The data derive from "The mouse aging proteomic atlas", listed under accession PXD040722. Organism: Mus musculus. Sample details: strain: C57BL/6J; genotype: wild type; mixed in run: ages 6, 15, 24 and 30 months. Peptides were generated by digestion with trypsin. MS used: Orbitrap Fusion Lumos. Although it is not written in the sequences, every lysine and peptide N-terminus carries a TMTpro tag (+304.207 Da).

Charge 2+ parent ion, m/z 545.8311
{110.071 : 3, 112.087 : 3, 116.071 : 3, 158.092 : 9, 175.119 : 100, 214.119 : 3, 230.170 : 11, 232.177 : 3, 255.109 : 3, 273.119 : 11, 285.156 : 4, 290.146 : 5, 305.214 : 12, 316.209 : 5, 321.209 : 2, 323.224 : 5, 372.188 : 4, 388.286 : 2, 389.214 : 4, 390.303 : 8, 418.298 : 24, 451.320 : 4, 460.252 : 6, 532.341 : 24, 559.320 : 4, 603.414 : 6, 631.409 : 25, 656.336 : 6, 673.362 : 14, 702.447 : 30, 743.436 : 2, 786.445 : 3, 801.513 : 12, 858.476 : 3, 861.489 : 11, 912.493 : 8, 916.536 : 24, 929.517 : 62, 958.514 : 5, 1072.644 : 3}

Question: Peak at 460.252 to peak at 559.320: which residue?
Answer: It works out to 99.068, which fits valine (V) (residue mass 99.068).

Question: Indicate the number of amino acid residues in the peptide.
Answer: Number of residues: 7.

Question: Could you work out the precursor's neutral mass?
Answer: That works out to 1089.648 Da: (m/z − 1.00728) × 2.

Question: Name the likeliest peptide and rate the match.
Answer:
  INVAVDR: 99%

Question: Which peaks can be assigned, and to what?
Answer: {"175.119": "y1", "702.447": "b4", "631.409": "b3", "532.341": "b2", "418.298": "b1", "916.536": "b6", "673.362": "y6", "305.214": "whole tag", "801.513": "b5", "273.119": "y2-NH3", "158.092": "y1-NH3", "390.303": "a1", "603.414": "a3", "656.336": "y6-NH3", "460.252": "y4", "290.146": "y2", "285.156": "internal NVA", "372.188": "y3-NH3", "389.214": "y3", "559.320": "y5", "112.087": "imm R-NH3", "214.119": "internal NV"}

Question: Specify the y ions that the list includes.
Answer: y1, y2, y3, y4, y5 and y6.

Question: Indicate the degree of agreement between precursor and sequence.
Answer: That is an error of +0.9 ppm, since the calculated m/z is 545.8306.